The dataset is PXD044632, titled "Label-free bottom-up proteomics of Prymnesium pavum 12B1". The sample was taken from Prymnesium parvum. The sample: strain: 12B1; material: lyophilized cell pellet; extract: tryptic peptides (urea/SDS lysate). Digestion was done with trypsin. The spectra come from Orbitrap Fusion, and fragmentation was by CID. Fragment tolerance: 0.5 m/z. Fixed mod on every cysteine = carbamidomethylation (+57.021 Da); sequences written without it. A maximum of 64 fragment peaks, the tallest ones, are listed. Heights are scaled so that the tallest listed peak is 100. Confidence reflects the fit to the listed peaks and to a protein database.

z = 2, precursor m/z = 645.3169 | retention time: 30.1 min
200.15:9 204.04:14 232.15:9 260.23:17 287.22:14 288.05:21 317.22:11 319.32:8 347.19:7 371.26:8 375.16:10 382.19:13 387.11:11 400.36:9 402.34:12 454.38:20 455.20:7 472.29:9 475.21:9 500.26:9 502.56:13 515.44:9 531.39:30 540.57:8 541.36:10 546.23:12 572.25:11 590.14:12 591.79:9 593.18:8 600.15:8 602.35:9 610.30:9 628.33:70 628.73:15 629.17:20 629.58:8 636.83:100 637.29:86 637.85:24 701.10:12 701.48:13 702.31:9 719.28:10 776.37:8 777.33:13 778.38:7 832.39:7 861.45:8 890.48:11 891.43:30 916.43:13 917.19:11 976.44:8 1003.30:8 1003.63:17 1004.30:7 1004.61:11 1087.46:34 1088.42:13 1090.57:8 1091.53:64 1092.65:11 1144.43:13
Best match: AQSINGDEQSIK - high
PTMs: none; Precursor mass error: -5.2 ppm; Measured neutral mass: 1288.619 Da
Assignments:
637.29 → precursor-NH3^2
260.23 → y2
1003.63 → y9
287.22 → b3
382.19 → b4-H2O
502.56 → y9^2
890.48 → y8
719.28 → y6
475.21 → y4
400.36 → b4
200.15 → b2
1090.57 → y10
776.37 → y7
347.19 → y3